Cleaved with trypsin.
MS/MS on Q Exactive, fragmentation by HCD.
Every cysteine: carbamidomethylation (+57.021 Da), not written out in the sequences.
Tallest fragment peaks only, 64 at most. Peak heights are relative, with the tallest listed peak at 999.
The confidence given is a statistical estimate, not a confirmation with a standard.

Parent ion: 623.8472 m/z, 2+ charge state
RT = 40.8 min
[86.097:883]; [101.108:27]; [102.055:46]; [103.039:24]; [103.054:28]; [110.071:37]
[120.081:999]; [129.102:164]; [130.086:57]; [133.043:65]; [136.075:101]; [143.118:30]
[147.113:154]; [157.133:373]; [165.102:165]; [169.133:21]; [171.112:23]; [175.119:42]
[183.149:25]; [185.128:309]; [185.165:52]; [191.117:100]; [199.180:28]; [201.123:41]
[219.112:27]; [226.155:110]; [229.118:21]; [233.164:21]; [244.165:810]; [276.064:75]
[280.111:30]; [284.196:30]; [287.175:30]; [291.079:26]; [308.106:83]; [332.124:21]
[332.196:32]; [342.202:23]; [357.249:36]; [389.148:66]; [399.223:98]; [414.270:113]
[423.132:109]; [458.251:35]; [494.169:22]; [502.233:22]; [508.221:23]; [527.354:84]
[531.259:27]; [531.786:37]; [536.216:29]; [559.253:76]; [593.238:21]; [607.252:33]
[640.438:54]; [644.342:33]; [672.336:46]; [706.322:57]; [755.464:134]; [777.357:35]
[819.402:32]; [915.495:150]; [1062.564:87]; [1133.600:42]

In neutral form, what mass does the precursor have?
From (m/z − 1.00728) × 2 we get 1245.680 Da.

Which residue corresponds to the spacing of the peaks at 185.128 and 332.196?
The gap is 147.068, which matches phenylalanine (F), residue mass 147.068.

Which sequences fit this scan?
LAFCDILGIPK (confidence 99%)

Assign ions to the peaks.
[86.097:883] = immonium L/I; [101.108:27] = immonium K; [102.055:46] = none; [103.039:24] = none; [103.054:28] = none; [110.071:37] = none
[120.081:999] = immonium F; [129.102:164] = y(1)-18; [130.086:57] = y(1)-17; [133.043:65] = immonium C(cam); [136.075:101] = none; [143.118:30] = internal LG-28
[147.113:154] = y(1); [157.133:373] = a(2); [165.102:165] = none; [169.133:21] = none; [171.112:23] = internal LG; [175.119:42] = none
[183.149:25] = none; [185.128:309] = b(2); [185.165:52] = none; [191.117:100] = internal AF-28; [199.180:28] = none; [201.123:41] = internal DI-28
[219.112:27] = internal AF; [226.155:110] = y(2)-18; [229.118:21] = internal DI; [233.164:21] = none; [244.165:810] = y(2); [276.064:75] = internal CD
[280.111:30] = internal FC-28; [284.196:30] = internal ILG; [287.175:30] = none; [291.079:26] = none; [308.106:83] = internal FC; [332.124:21] = none
[332.196:32] = b(3); [342.202:23] = internal DIL; [357.249:36] = y(3); [389.148:66] = internal CDI; [399.223:98] = internal DILG; [414.270:113] = y(4)
[423.132:109] = internal FCD; [458.251:35] = y(8)^2; [494.169:22] = internal AFCD; [502.233:22] = internal CDIL; [508.221:23] = none; [527.354:84] = y(5)
[531.259:27] = none; [531.786:37] = y(9)^2; [536.216:29] = internal FCDI; [559.253:76] = none; [593.238:21] = none; [607.252:33] = b(5)
[640.438:54] = y(6); [644.342:33] = none; [672.336:46] = none; [706.322:57] = none; [755.464:134] = y(7); [777.357:35] = none
[819.402:32] = none; [915.495:150] = y(8); [1062.564:87] = y(9); [1133.600:42] = y(10)

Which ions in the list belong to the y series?
y1, y2, y3, y4, y5, y6, y7, y8, y9 and y10.

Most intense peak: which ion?
The peak at m/z 120.081 belongs to immonium F, i.e. the immonium ion of phenylalanine.

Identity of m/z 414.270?
It is y(4) at m/z 414.270: the last 4 residues (GIPK), charge 1+.

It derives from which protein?
Glutamine synthetase (Cthe_0202, A3DBW4, Acetivibrio thermocellus), residues 24 to 34.